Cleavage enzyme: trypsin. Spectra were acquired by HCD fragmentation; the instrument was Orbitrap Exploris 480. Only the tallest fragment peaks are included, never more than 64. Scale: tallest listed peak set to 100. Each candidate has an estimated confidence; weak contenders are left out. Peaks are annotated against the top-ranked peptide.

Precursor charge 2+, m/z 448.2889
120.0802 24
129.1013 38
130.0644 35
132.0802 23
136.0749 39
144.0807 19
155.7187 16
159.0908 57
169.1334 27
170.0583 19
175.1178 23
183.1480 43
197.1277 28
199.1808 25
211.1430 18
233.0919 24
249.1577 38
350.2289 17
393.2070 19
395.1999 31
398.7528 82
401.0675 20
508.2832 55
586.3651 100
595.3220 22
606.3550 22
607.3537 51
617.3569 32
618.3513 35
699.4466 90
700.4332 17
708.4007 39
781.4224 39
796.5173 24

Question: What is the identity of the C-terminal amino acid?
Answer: It is arginine (R).

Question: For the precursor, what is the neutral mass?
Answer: That works out to 894.563 Da: (m/z − 1.00728) × 2.

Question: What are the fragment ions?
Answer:
  169.1334 a2
  175.1178 y1
  197.1277 b2
  350.2289 y7²⁺
  398.7528 y8²⁺
  586.3651 y6
  699.4466 y7

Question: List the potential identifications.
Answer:
1) VPLGAALVR	probable